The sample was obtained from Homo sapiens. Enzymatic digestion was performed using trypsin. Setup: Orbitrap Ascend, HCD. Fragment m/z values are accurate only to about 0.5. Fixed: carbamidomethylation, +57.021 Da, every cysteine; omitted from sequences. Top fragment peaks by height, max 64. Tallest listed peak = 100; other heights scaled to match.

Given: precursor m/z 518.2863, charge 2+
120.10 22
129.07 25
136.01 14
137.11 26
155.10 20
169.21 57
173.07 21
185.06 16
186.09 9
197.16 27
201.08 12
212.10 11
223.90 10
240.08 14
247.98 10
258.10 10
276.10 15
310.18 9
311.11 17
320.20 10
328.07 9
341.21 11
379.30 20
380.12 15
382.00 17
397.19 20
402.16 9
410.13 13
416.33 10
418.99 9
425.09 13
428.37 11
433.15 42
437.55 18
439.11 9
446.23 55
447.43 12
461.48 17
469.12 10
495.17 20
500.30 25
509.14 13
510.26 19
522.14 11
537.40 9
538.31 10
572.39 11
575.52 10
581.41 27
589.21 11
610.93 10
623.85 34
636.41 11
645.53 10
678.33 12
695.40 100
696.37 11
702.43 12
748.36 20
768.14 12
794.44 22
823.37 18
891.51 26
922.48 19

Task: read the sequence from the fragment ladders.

Neutral precursor mass: 1034.558 Da, from m/z 518.2863 at charge 2+.

Starting from water plus a proton (19.018), the y series reads from the C-terminus:
y 155.10: +136.08 = a gap, not read here
y 397.19: +242.09 = possibly E + L/I, or K/Q + N (order not shown)
y 510.26: +113.07 = L/I
y 581.41: +71.15 = A
y 695.40: +113.99 = N
y 794.44: +99.04 = V
y 891.51: +97.07 = P
Gap from the last y ion to MH+: 144.06 = possibly G + S (order not shown)

The steps fix [144.06 Da]PVNAL[242.09 Da][136.08 Da], where a mass stands for residues that they leave open. Each L may be isoleucine.

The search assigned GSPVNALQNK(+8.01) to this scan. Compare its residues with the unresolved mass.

GS accounts for the 144.06 gap (calc. 144.053).
QN accounts for the 242.09 gap (calc. 242.102).
K(+8.01) accounts for the 136.08 gap (calc. 136.109).
Its calculated mass is 1034.560 Da, and the precursor gives 1034.558.

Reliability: 99%
Peak identities:
m/z 137.11: y(1)-H2O
m/z 155.10: y(1)
m/z 341.21: b(4)
m/z 397.19: y(3)
m/z 446.23: y(8)++
m/z 510.26: y(4)
m/z 581.41: y(5)
m/z 678.33: y(6)-NH3
m/z 695.40: y(6)
m/z 696.37: y(6) isotope
m/z 794.44: y(7)
m/z 891.51: y(8)